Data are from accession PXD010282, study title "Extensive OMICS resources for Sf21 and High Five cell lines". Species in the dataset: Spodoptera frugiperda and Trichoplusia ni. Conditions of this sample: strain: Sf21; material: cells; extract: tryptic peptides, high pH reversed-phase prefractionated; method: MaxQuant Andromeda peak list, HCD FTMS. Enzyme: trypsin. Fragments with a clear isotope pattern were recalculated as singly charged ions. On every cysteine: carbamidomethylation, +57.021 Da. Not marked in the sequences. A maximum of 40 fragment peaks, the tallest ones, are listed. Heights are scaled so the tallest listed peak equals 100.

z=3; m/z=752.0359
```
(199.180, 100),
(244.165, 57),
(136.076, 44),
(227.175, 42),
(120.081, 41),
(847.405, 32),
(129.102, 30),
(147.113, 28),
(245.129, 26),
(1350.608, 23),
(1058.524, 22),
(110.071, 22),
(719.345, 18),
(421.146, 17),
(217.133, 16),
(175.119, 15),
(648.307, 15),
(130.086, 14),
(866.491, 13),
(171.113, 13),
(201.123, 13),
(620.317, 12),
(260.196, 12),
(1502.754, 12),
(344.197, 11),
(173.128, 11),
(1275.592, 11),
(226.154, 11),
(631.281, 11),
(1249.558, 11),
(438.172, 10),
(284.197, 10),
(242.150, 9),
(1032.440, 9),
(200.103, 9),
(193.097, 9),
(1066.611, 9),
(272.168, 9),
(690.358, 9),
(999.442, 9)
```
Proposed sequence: QGHDPIAQLQNNFSDMTIPK (good, 90%)
Mods: none
Elemental formula: C97H152N28O32S
Calculated monoisotopic mass: 2253.0848 Da
Precursor mass error: +0.5 ppm
Explained intensity: 40%
Bond coverage: 6 of 19
Observed mass: 2253.086 Da
Order taken from the database: Q1-D4, P5-I6, L9-I18
Fragment ions: H immonium 110.071, F immonium 120.081, y1-H2O 129.102, y1-NH3 130.086, y1 147.113, y2-H2O 226.154, y2 244.165, b4-NH3 421.146, b4 438.172, a6 620.317, b6-NH3 631.281, b6 648.307, b7 719.345, b8 847.405